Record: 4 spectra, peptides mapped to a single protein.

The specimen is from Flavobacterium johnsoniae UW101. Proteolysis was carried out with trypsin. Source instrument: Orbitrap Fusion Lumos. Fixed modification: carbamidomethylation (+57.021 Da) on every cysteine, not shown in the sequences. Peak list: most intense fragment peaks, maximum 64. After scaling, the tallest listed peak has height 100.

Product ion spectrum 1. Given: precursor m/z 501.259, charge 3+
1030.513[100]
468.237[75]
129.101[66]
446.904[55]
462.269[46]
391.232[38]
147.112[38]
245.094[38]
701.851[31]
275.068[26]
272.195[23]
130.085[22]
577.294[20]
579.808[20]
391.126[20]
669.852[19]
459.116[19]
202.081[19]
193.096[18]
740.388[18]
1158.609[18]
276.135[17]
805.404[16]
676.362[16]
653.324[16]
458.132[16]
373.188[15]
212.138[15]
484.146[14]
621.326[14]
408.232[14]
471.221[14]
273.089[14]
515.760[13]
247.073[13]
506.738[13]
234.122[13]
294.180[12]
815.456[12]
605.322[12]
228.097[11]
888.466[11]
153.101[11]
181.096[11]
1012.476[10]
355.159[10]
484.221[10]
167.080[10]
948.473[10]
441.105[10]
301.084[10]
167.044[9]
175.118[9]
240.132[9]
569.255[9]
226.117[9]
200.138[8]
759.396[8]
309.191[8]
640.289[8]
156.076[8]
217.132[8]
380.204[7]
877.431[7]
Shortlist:
1) VPM(+15.99)KPQEVDAPFK (99%)
Explained peaks:
1030.513[100] [y9]
468.237[75] [y12 3+]
129.101[66] [y1-H2O]
446.904[55] [none]
462.269[46] [y4]
391.232[38] [y3]
147.112[38] [y1]
245.094[38] [none]
701.851[31] [y12 2+]
275.068[26] [none]
272.195[23] [none]
130.085[22] [y1-NH3]
577.294[20] [y5]
579.808[20] [y10 2+]
391.126[20] [none]
669.852[19] [y12-CH4SO 2+]
459.116[19] [none]
202.081[19] [none]
193.096[18] [none]
740.388[18] [none]
1158.609[18] [y10]
276.135[17] [none]
805.404[16] [y7]
676.362[16] [y6]
653.324[16] [y11 2+]
458.132[16] [none]
373.188[15] [internal-PM(+15.99)K]
212.138[15] [none]
484.146[14] [none]
621.326[14] [y11-CH4SO 2+]
408.232[14] [none]
471.221[14] [none]
273.089[14] [none]
515.760[13] [y9 2+]
247.073[13] [none]
506.738[13] [none]
234.122[13] [none]
294.180[12] [y2]
815.456[12] [none]
605.322[12] [none]
228.097[11] [none]
888.466[11] [none]
153.101[11] [none]
181.096[11] [none]
1012.476[10] [none]
355.159[10] [internal-PQE]
484.221[10] [none]
167.080[10] [none]
948.473[10] [none]
441.105[10] [none]
301.084[10] [none]
167.044[9] [none]
175.118[9] [none]
240.132[9] [none]
569.255[9] [internal-PQEVD]
226.117[9] [none]
200.138[8] [none]
759.396[8] [none]
309.191[8] [none]
640.289[8] [internal-PQEVDA]
156.076[8] [none]
217.132[8] [none]
380.204[7] [none]
877.431[7] [none]

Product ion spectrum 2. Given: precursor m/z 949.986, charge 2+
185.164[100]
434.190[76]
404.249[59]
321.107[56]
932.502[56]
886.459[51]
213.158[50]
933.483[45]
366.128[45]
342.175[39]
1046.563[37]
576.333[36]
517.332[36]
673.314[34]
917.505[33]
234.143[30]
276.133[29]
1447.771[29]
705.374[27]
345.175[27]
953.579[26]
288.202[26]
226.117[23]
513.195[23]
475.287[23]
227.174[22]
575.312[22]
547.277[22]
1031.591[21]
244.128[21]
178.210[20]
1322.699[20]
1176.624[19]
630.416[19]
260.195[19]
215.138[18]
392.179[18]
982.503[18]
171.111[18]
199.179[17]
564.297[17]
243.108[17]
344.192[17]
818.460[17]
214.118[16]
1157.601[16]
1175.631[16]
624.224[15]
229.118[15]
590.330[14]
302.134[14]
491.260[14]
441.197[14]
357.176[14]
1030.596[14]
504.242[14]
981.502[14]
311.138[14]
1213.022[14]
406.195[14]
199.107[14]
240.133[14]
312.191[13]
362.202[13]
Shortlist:
1) IVSDYFQLDIETLQSK (99%)
Explained peaks:
185.164[100] [a2]
434.190[76] [none]
404.249[59] [none]
321.107[56] [none]
932.502[56] [none]
886.459[51] [none]
213.158[50] [b2]
933.483[45] [y8]
366.128[45] [internal-SDY]
342.175[39] [none]
1046.563[37] [y9]
576.333[36] [y5]
517.332[36] [none]
673.314[34] [none]
917.505[33] [none]
234.143[30] [y2]
276.133[29] [none]
1447.771[29] [none]
705.374[27] [y6]
345.175[27] [y3-NH3]
953.579[26] [none]
288.202[26] [none]
226.117[23] [none]
513.195[23] [internal-SDYF]
475.287[23] [y4]
227.174[22] [none]
575.312[22] [none]
547.277[22] [none]
1031.591[21] [none]
244.128[21] [none]
178.210[20] [none]
1322.699[20] [none]
1176.624[19] [none]
630.416[19] [none]
260.195[19] [none]
215.138[18] [none]
392.179[18] [none]
982.503[18] [none]
171.111[18] [none]
199.179[17] [none]
564.297[17] [none]
243.108[17] [none]
344.192[17] [y3-H2O]
818.460[17] [y7]
214.118[16] [none]
1157.601[16] [y10-NH3]
1175.631[16] [none]
624.224[15] [none]
229.118[15] [none]
590.330[14] [none]
302.134[14] [internal-VSD]
491.260[14] [none]
441.197[14] [none]
357.176[14] [internal-QLD]
1030.596[14] [none]
504.242[14] [internal-FQLD]
981.502[14] [none]
311.138[14] [none]
1213.022[14] [none]
406.195[14] [none]
199.107[14] [none]
240.133[14] [none]
312.191[13] [none]
362.202[13] [y3]

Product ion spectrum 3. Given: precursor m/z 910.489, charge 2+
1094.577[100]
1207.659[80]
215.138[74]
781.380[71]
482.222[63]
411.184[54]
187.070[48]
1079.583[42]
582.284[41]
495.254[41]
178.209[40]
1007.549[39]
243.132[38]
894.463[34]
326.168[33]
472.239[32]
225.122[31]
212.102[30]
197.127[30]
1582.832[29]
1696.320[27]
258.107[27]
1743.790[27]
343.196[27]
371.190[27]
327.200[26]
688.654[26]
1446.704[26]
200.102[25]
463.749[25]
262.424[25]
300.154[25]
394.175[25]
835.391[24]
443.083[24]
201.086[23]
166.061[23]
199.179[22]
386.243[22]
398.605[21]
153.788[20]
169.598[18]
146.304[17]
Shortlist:
1) ELEGAIISLIAQSSFNK (99%)
Explained peaks:
1094.577[100] [y10]
1207.659[80] [y11]
215.138[74] [a2]
781.380[71] [y7]
482.222[63] [b5-H2O]
411.184[54] [b4-H2O]
187.070[48] [internal-EG]
1079.583[42] [none]
582.284[41] [y5]
495.254[41] [y4]
178.209[40] [none]
1007.549[39] [y9]
243.132[38] [b2]
894.463[34] [y8]
326.168[33] [none]
472.239[32] [none]
225.122[31] [b2-H2O]
212.102[30] [none]
197.127[30] [none]
1582.832[29] [none]
1696.320[27] [none]
258.107[27] [internal-EGA]
1743.790[27] [none]
343.196[27] [none]
371.190[27] [internal-LEGA]
327.200[26] [none]
688.654[26] [none]
1446.704[26] [none]
200.102[25] [internal-AQ]
463.749[25] [none]
262.424[25] [none]
300.154[25] [internal-LEG]
394.175[25] [none]
835.391[24] [none]
443.083[24] [none]
201.086[23] [none]
166.061[23] [none]
199.179[22] [none]
386.243[22] [none]
398.605[21] [none]
153.788[20] [none]
169.598[18] [none]
146.304[17] [none]

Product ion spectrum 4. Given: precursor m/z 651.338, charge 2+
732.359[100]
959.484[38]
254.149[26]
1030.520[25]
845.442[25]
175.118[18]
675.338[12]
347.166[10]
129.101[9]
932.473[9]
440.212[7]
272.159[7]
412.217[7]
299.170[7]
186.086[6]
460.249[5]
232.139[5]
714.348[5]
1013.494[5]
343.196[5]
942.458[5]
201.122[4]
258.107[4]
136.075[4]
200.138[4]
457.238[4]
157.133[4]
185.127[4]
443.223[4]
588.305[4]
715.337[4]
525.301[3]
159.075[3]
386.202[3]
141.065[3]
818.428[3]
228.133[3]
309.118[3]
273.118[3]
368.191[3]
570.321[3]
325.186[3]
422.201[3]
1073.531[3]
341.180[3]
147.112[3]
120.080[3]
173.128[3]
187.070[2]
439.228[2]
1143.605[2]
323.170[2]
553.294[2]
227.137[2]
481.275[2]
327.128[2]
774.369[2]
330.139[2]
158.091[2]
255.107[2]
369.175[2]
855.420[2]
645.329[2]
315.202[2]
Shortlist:
1) ASLANIGSQIGDR (99%)
Explained peaks:
732.359[100] [y7]
959.484[38] [y9]
254.149[26] [b3-H2O]
1030.520[25] [y10]
845.442[25] [y8]
175.118[18] [y1]
675.338[12] [y6]
347.166[10] [y3]
129.101[9] [none]
932.473[9] [none]
440.212[7] [b5-NH3]
272.159[7] [b3]
412.217[7] [none]
299.170[7] [internal-LAN]
186.086[6] [internal-AN]
460.249[5] [y4]
232.139[5] [none]
714.348[5] [y7-H2O]
1013.494[5] [y10-NH3]
343.196[5] [b4]
942.458[5] [y9-NH3]
201.122[4] [internal-SL]
258.107[4] [none]
136.075[4] [none]
200.138[4] [internal-NI-CO]
457.238[4] [b5]
157.133[4] [internal-LA-CO]
185.127[4] [internal-LA]
443.223[4] [y4-NH3]
588.305[4] [y5]
715.337[4] [y7-NH3]
525.301[3] [none]
159.075[3] [b2]
386.202[3] [internal-SLAN]
141.065[3] [b2-H2O]
818.428[3] [none]
228.133[3] [internal-NI]
309.118[3] [none]
273.118[3] [y2-NH3]
368.191[3] [none]
570.321[3] [b6]
325.186[3] [b4-H2O]
422.201[3] [none]
1073.531[3] [none]
341.180[3] [none]
147.112[3] [none]
120.080[3] [none]
173.128[3] [internal-SL-CO]
187.070[2] [none]
439.228[2] [b5-H2O]
1143.605[2] [y11]
323.170[2] [none]
553.294[2] [b6-NH3]
227.137[2] [none]
481.275[2] [none]
327.128[2] [none]
774.369[2] [none]
330.139[2] [y3-NH3]
158.091[2] [y1-NH3]
255.107[2] [none]
369.175[2] [none]
855.420[2] [none]
645.329[2] [none]
315.202[2] [a4]

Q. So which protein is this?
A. Chromosomal replication initiator protein DnaA (dnaA, A5FP28).

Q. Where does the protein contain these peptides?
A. VPMKPQEVDAPFK (103-115), ELEGAIISLIAQSSFNK (343-359), IVSDYFQLDIETLQSK (390-405), ASLANIGSQIGDR (428-440).

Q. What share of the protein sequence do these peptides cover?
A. 59 out of 475 residues (12%).